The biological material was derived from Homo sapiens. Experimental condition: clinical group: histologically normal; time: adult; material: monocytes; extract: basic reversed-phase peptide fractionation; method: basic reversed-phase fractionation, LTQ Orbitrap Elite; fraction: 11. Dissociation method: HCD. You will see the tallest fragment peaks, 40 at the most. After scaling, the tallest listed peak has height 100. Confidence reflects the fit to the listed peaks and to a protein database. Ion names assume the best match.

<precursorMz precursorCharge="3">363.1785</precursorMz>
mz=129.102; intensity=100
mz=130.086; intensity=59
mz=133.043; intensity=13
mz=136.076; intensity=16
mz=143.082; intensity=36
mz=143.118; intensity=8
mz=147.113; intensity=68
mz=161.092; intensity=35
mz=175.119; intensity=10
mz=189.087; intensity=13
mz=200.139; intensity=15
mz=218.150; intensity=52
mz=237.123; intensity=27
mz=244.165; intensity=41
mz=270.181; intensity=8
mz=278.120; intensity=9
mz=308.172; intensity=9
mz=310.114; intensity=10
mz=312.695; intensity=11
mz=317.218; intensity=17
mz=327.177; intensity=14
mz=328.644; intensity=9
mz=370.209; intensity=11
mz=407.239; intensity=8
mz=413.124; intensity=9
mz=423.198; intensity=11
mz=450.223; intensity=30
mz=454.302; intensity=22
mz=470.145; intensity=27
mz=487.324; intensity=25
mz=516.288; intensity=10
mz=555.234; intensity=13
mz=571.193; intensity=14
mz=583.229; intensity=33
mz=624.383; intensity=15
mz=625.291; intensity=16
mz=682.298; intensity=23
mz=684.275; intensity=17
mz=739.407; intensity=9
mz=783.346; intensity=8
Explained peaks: y1 147.113 | y2 218.150 | y3 317.218 | y5 487.324 | y5 2+ 244.165 | y6 624.383 | y6 2+ 312.695 | y7 739.407 | y7 2+ 370.209 | y8 2+ 450.223 | b2 189.087 | y1-H2O 129.102 | y1-NH3 130.086 | y2-H2O 200.139 | a2 161.092 | int(GIV) 270.181 | int(HGI) 308.172 | int(DHG) 310.114 | int(HGIV) 407.239 | int(C(+57.02)DH) 413.124 | int(DHGI) 423.198 | int(C(+57.02)DHG) 470.145 | imm. C(cam) 133.043
Putative peptide: STC(+57.02)DHGIVAK, probability 0.99
Modifications: carbamidomethylation on C3; Precursor error: +0.8 ppm; Intensity explained: 68%; Backbone bonds with an ion: 7 of 9; Source protein: H/ACA ribonucleoprotein complex subunit DKC1 (DKC1, O60832); Species: Homo sapiens; Precursor neutral mass: 1086.514 Da